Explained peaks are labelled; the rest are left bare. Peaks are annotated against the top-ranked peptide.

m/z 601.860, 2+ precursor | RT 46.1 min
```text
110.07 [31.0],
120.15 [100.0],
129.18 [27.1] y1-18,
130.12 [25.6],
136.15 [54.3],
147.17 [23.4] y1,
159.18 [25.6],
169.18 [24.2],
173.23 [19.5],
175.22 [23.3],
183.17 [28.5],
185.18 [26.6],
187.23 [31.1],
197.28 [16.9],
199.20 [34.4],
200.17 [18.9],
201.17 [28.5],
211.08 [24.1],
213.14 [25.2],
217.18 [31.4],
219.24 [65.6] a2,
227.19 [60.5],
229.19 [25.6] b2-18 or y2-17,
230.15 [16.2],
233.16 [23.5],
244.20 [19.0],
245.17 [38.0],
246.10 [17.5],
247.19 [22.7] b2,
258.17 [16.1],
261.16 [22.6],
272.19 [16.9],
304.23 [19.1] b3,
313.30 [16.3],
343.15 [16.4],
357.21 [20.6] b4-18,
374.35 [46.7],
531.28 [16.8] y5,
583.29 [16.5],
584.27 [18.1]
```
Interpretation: FVGAIAIGDLVK
Chance of being right: 55%
Neutral mass: 1201.705 Da

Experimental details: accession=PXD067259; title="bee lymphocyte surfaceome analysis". Sample from Apis mellifera. Experimental condition: material: hemocytes; extract: cell-surface tryptic shaving peptides. Proteins were digested with trypsin. The measurements used Orbitrap Exploris 240 as the mass spectrometer and HCD for fragmentation. Low-resolution MS/MS; allow 0.5 m/z on fragment masses.